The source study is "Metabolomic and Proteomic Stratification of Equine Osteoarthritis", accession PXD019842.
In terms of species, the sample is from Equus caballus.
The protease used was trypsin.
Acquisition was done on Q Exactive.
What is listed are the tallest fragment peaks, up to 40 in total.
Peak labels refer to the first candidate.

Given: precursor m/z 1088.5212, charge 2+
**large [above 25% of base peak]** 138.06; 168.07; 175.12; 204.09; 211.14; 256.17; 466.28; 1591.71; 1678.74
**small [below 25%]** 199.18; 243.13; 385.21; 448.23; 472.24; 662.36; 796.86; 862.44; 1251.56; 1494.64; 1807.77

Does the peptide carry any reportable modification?
None.

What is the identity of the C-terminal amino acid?
Arginine (R).

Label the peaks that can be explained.
175.12  y1 +R
448.23  y3 +SW
662.36  y5 +LT
862.44  y7 +AE
1251.56  y10 +MEE
1494.64  y13 +GGE
1591.71  y14 +P
1678.74  y15 +S
1807.77  y16 +E
256.17  b3 +AAI
243.13  internal IE

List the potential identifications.
* AAIIESPGGEMEEAELTSWR [0.99]

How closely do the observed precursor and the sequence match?
The m/z should be 1088.5150 in theory, so the error is +5.7 ppm.

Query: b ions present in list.
b3.

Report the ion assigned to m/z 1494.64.
That peak, m/z 1494.64, is y13: the last 13 residues (GGEMEEAELTSWR), charge 1+.

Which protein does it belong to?
C4a anaphylatoxin (LOC100059239, A0A9L0R7H5), residues 342 to 361.